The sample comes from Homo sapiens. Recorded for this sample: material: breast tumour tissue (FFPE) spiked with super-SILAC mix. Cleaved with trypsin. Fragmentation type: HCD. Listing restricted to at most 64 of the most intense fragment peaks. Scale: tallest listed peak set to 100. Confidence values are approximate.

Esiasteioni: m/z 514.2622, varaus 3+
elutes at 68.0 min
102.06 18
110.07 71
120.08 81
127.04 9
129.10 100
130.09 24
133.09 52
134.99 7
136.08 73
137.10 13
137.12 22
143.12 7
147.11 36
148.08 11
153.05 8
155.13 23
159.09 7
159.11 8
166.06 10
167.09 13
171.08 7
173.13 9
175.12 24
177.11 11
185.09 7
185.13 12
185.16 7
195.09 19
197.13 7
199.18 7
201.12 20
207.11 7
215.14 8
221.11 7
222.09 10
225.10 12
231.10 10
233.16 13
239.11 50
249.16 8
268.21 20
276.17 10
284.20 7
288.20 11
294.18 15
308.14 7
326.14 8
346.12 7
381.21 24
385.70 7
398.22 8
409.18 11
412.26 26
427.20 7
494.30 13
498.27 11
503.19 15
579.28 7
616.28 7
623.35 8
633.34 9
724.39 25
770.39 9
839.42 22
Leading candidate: THSTFKN(deam)TEISFK - 99%
Formula: C69H105N17O23; Theoretical neutral mass: 1539.7569 Da; Cleavages seen: 10 of 12; Protein match: Fatty acid-binding protein, heart (FABP3, P05413); Taxon: Homo sapiens; Stretches of unproven order: T1-H2, F5-K6
Peak annotations: y1 at 147.11, y2 at 294.18, y3 at 381.21, y4 at 494.30, y5 at 623.35, y6 at 724.39, y7 at 839.42, b2 at 239.11, b3 at 326.14, b4 at 427.20, y1-H2O at 129.10, y1-NH3 at 130.09, y2-H2O at 276.17, b2-H2O at 221.11, b3-H2O at 308.14, b4-H2O at 409.18, internal N(deam)TE at 346.12, E immonium at 102.06, H immonium at 110.07, F immonium at 120.08